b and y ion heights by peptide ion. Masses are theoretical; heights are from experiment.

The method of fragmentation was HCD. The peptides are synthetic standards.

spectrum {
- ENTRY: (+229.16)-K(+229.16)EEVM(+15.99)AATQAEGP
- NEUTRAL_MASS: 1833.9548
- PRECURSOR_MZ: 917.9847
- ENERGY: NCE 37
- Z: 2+
Ion m/z & relative abundance & Ion \\
1533.835 & 0.02 & b10 \\
1462.798 & 0.02 & b9 \\
1334.739 & 0.07 & b8 \\
1233.691 & 0.14 & b7 \\
1162.654 & 0.11 & b6 \\
1091.617 & 0.12 & b5 \\
944.582 & 0.27 & b4 \\
860.453 & 0.03 & b12^2 \\
845.513 & 0.30 & b3 \\
831.942 & 0.11 & b11^2 \\
767.421 & 0.27 & b10^2 \\
731.902 & 0.64 & b9^2 \\
716.471 & 0.11 & b2 \\
667.873 & 0.62 & b8^2 \\
617.349 & 1.00 & b7^2 \\
587.428 & 0.17 & b1 \\
581.831 & 0.70 & b6^2 \\
501.230 & 0.03 & y5 \\
373.172 & 0.06 & y4 \\
302.135 & 0.05 & y3 \\
173.092 & 0.67 & y2 \\
116.071 & 0.45 & y1 \\
}

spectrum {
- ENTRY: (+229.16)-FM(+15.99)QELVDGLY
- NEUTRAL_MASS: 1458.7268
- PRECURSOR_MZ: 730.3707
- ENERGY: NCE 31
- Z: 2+
Ion m/z & relative abundance & Ion \\
1278.660 & 0.04 & b9 \\
1165.576 & 0.93 & b8 \\
1108.555 & 0.21 & b7 \\
993.528 & 0.30 & b6 \\
894.459 & 1.00 & b5 \\
781.375 & 0.84 & b4 \\
652.333 & 0.17 & b3 \\
524.274 & 0.12 & b2 \\
377.239 & 0.03 & b1 \\
352.187 & 0.01 & y3 \\
295.165 & 0.07 & y2 \\
182.081 & 0.19 & y1 \\
}

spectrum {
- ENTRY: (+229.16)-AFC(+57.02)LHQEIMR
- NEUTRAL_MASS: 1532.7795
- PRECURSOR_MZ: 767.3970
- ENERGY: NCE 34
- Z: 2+
Ion m/z & relative abundance & Ion \\
1359.675 & 0.38 & b9 \\
1233.587 & 0.39 & y9 \\
1115.551 & 0.28 & b7 \\
1086.518 & 0.40 & y8 \\
986.508 & 0.16 & b6 \\
926.488 & 0.32 & y7 \\
858.449 & 0.38 & b5 \\
813.404 & 0.36 & y6 \\
721.390 & 0.45 & b4 \\
680.341 & 0.15 & b9^2 \\
676.345 & 0.19 & y5 \\
617.297 & 0.17 & y9^2 \\
614.821 & 0.50 & b8^2 \\
608.306 & 0.33 & b3 \\
558.279 & 1.00 & b7^2 \\
548.286 & 0.18 & y4 \\
493.758 & 0.35 & b6^2 \\
448.276 & 0.21 & b2 \\
429.728 & 0.14 & b5^2 \\
419.243 & 0.29 & y3 \\
306.159 & 0.22 & y2 \\
301.207 & 0.52 & b1 \\
175.119 & 0.60 & y1 \\
}

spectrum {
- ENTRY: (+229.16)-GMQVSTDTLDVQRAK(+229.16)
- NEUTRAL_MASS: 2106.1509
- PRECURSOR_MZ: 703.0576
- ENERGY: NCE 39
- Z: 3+
Ion m/z & relative abundance & Ion \\
1375.774 & 0.03 & y10 \\
1159.700 & 0.05 & y8 \\
1049.513 & 0.06 & b8 \\
948.466 & 0.32 & b7 \\
945.568 & 0.08 & y6 \\
845.470 & 0.04 & y13^2 \\
833.439 & 0.05 & b6 \\
830.541 & 0.09 & y5 \\
781.441 & 0.05 & y12^2 \\
732.391 & 0.20 & b5 \\
731.907 & 0.11 & y11^2 \\
688.391 & 0.09 & y10^2 \\
645.359 & 0.29 & b4 \\
580.353 & 0.52 & y8^2 \\
546.291 & 0.40 & b3 \\
473.288 & 0.05 & y6^2 \\
447.313 & 0.36 & y2 \\
418.232 & 0.19 & b2 \\
415.774 & 1.00 & y5^2 \\
376.276 & 0.37 & y1 \\
366.240 & 0.04 & y4^2 \\
287.192 & 0.20 & b1 \\
}

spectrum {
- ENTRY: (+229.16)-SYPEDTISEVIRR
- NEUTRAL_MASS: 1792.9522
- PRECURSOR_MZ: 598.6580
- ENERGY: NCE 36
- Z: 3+
Ion m/z & relative abundance & Ion \\
1463.747 & 0.03 & b11 \\
1350.663 & 0.02 & b10 \\
1314.701 & 0.02 & y11 \\
1251.594 & 0.07 & b9 \\
1122.552 & 0.03 & b8 \\
1088.606 & 0.02 & y9 \\
1035.520 & 0.07 & b7 \\
973.579 & 0.06 & y8 \\
922.436 & 0.55 & b6 \\
872.531 & 0.05 & y7 \\
821.388 & 1.00 & b5 \\
810.428 & 0.31 & b12^2 \\
759.447 & 0.40 & y6 \\
739.386 & 0.11 & y12^2 \\
706.361 & 0.32 & b4 \\
672.415 & 0.10 & y5 \\
657.854 & 0.28 & y11^2 \\
609.328 & 0.02 & y10^2 \\
544.807 & 0.21 & y9^2 \\
543.373 & 0.09 & y4 \\
487.293 & 0.98 & y8^2 \\
480.266 & 0.70 & b2 \\
444.304 & 0.07 & y3 \\
436.769 & 0.09 & y7^2 \\
380.227 & 0.17 & y6^2 \\
336.711 & 0.05 & y5^2 \\
331.220 & 0.04 & y2 \\
317.202 & 0.17 & b1 \\
272.190 & 0.20 & y4^2 \\
222.656 & 0.02 & y3^2 \\
175.119 & 0.71 & y1 \\
166.114 & 0.02 & y2^2 \\
}

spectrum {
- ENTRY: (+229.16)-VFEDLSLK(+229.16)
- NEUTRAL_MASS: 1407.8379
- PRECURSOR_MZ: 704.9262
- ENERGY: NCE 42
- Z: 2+
Ion m/z & relative abundance & Ion \\
1080.614 & 0.15 & y7 \\
1033.577 & 0.04 & b7 \\
933.545 & 0.07 & y6 \\
920.493 & 0.17 & b6 \\
833.461 & 0.17 & b5 \\
804.503 & 0.14 & y5 \\
720.377 & 0.88 & b4 \\
689.476 & 0.36 & y4 \\
605.350 & 0.21 & b3 \\
576.392 & 0.37 & y3 \\
489.360 & 0.29 & y2 \\
476.307 & 0.28 & b2 \\
376.276 & 0.85 & y1 \\
329.239 & 1.00 & b1 \\
}

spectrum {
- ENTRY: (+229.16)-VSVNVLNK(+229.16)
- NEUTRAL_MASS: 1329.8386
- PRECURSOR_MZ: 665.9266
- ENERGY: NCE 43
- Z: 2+
Ion m/z & relative abundance & Ion \\
1002.615 & 0.17 & y7 \\
955.577 & 0.07 & b7 \\
915.582 & 0.06 & y6 \\
841.534 & 0.18 & b6 \\
816.514 & 0.18 & y5 \\
728.450 & 0.43 & b5 \\
702.471 & 0.16 & y4 \\
629.382 & 1.00 & b4 \\
603.403 & 0.52 & y3 \\
515.339 & 0.38 & b3 \\
490.319 & 0.63 & y2 \\
416.271 & 0.94 & b2 \\
376.276 & 0.60 & y1 \\
329.239 & 0.89 & b1 \\
}

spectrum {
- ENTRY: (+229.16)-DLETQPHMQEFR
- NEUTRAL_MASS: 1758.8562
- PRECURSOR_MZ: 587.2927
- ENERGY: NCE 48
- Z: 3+
Ion m/z & relative abundance & Ion \\
944.441 & 0.10 & y7 \\
847.388 & 0.10 & y6 \\
816.430 & 0.15 & b5 \\
710.329 & 0.31 & y5 \\
688.371 & 0.24 & b4 \\
587.324 & 1.00 & b3 \\
579.289 & 0.14 & y4 \\
458.281 & 0.75 & b2 \\
451.230 & 0.05 & y3 \\
424.198 & 0.06 & y6^2 \\
345.197 & 0.96 & b1 \\
322.187 & 0.45 & y2 \\
226.119 & 0.01 & y3^2 \\
175.119 & 0.35 & y1 \\
}

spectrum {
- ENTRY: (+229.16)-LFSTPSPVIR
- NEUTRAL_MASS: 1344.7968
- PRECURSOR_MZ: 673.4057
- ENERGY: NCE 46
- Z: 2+
Ion m/z & relative abundance & Ion \\
1003.557 & 0.12 & y9 \\
862.487 & 0.30 & b6 \\
856.489 & 0.12 & y8 \\
769.457 & 0.05 & y7 \\
678.402 & 0.52 & b4 \\
668.409 & 0.22 & y6 \\
577.355 & 0.35 & b3 \\
571.356 & 0.03 & y5 \\
490.323 & 0.44 & b2 \\
484.324 & 0.20 & y4 \\
387.271 & 0.04 & y3 \\
343.254 & 0.70 & b1 \\
288.203 & 0.14 & y2 \\
175.119 & 1.00 & y1 \\
}

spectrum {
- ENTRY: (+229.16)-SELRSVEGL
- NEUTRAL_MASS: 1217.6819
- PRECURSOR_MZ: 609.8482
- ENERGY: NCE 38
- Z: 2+
Ion m/z & relative abundance & Ion \\
902.494 & 0.06 & y8 \\
773.452 & 0.44 & y7 \\
660.367 & 0.12 & y6 \\
559.329 & 0.31 & b3 \\
544.301 & 0.31 & b8^2 \\
515.790 & 1.00 & b7^2 \\
451.269 & 0.12 & b6^2 \\
446.245 & 0.62 & b2 \\
401.735 & 0.25 & b5^2 \\
358.219 & 0.50 & b4^2 \\
318.166 & 0.06 & y3 \\
317.202 & 0.19 & b1 \\
189.123 & 0.38 & y2 \\
132.102 & 0.31 & y1 \\
}

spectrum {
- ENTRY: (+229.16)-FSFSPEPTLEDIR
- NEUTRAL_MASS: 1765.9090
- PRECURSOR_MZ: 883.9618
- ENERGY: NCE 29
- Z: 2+
Ion m/z & relative abundance & Ion \\
1479.720 & 0.56 & b11 \\
1390.685 & 0.12 & y12 \\
1303.653 & 0.06 & y11 \\
1156.584 & 0.12 & y10 \\
1069.552 & 0.19 & y9 \\
924.466 & 0.25 & b6 \\
843.457 & 0.19 & y7 \\
698.371 & 0.25 & b4 \\
611.339 & 0.12 & b3 \\
464.271 & 0.06 & b2 \\
377.239 & 0.12 & b1 \\
288.203 & 1.00 & y2 \\
175.119 & 0.12 & y1 \\
}

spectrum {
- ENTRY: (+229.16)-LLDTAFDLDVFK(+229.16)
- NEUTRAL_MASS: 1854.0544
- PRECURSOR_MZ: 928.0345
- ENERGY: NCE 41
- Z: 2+
Ion m/z & relative abundance & Ion \\
1479.793 & 0.02 & b11 \\
1399.731 & 0.03 & y10 \\
1332.725 & 0.04 & b10 \\
1284.704 & 0.06 & y9 \\
1233.656 & 0.35 & b9 \\
1183.656 & 0.03 & y8 \\
1118.630 & 0.05 & b8 \\
1112.619 & 0.07 & y7 \\
1005.545 & 0.41 & b7 \\
965.551 & 0.08 & y6 \\
890.518 & 0.09 & b6 \\
850.524 & 0.20 & y5 \\
743.450 & 0.28 & b5 \\
737.440 & 0.15 & y4 \\
672.413 & 0.30 & b4 \\
622.413 & 0.48 & y3 \\
592.332 & 0.31 & y8^2 \\
571.365 & 1.00 & b3 \\
523.344 & 0.47 & y2 \\
456.338 & 0.28 & b2 \\
376.276 & 0.57 & y1 \\
343.254 & 0.77 & b1 \\
}

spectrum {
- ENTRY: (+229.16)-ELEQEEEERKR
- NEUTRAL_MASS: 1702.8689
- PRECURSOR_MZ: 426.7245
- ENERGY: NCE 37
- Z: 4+
Ion m/z & relative abundance & Ion \\
729.398 & 0.02 & b4 \\
616.797 & 0.02 & y9^2 \\
601.339 & 0.22 & b3 \\
552.276 & 0.16 & y8^2 \\
488.246 & 0.29 & y7^2 \\
472.297 & 0.64 & b2 \\
459.315 & 0.02 & y3 \\
423.725 & 0.21 & y6^2 \\
359.213 & 1.00 & b1 \\
303.214 & 0.06 & y2 \\
294.682 & 0.14 & y4^2 \\
175.119 & 0.32 & y1 \\
}

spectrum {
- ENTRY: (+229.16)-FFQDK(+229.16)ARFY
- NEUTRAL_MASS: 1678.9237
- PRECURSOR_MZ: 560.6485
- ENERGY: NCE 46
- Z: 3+
Ion m/z & relative abundance & Ion \\
913.546 & 0.08 & y5 \\
767.393 & 0.92 & b4 \\
652.366 & 0.39 & b3 \\
598.347 & 0.09 & b6^2 \\
562.829 & 0.26 & b5^2 \\
556.288 & 0.15 & y4 \\
524.307 & 0.65 & b2 \\
485.251 & 0.11 & y3 \\
457.276 & 0.29 & y5^2 \\
377.239 & 1.00 & b1 \\
329.150 & 0.13 & y2 \\
182.081 & 0.36 & y1 \\
}